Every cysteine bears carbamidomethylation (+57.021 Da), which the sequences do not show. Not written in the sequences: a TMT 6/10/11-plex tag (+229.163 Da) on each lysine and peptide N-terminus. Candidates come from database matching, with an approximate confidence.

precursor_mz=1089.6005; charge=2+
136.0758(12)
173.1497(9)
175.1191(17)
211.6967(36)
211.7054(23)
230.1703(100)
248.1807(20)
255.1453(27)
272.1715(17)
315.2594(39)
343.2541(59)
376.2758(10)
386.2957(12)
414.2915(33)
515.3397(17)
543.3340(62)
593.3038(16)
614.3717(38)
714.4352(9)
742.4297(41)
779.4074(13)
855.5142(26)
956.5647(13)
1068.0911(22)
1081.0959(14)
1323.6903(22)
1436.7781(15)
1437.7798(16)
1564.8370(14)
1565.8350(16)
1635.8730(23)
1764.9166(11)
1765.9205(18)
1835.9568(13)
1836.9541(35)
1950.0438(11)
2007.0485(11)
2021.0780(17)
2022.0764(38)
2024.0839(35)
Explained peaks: 230.1703: tag ion, 543.3340: b3, 343.2541: b1, 742.4297: b5, 315.2594: a1, 614.3717: b4, 414.2915: b2, 255.1453: y2-NH3, 855.5142: b6, 1635.8730: y15, 1323.6903: y12, 1765.9205: y16 isotope, 515.3397: a3, 272.1715: y2, 175.1191: y1, 1437.7798: y13 isotope, 593.3038: y5, 1565.8350: y14 isotope, 1436.7781: y13, 1081.0959: precursor-NH3^2, 1564.8370: y14, 779.4074: y7, 1835.9568: y17, 956.5647: b7, 386.2957: a2, 136.0758: imm(Y), 1764.9166: y16, 714.4352: a5
Match: LAEAQLTTTQISVYGTPR [firm, 99%]
Mods: only the fixed ones; Molecular formula: C93[13C]4H161N24[15N]O31; Theoretical neutral mass: 2177.1895 Da; Precursor mass error: -1.4 ppm; Matched intensity: 73%; Bonds covered: 11 of 17; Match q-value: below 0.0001

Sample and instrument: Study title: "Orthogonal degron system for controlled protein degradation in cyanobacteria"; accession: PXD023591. The material is from Synechococcus elongatus PCC 7942 = FACHB-805. Acetone precipitation, TFE-assisted reduction/alkylation, trypsin/LysC digestion, C18 StageTip cleanup, TMT labelling and pooling; nanoLC C18 125-min gradient on Q Exactive HF-X, top-15 HCD DDA. Recorded for this sample: strain: PCC 7942; method: TMT labelling, nanoLC-MS/MS Q Exactive HF-X, HCD DDA; mixed conditions: uninduced, 2 h induced, 4 h induced degron system (3 replicates each). Proteins were proteolysed with trypsin.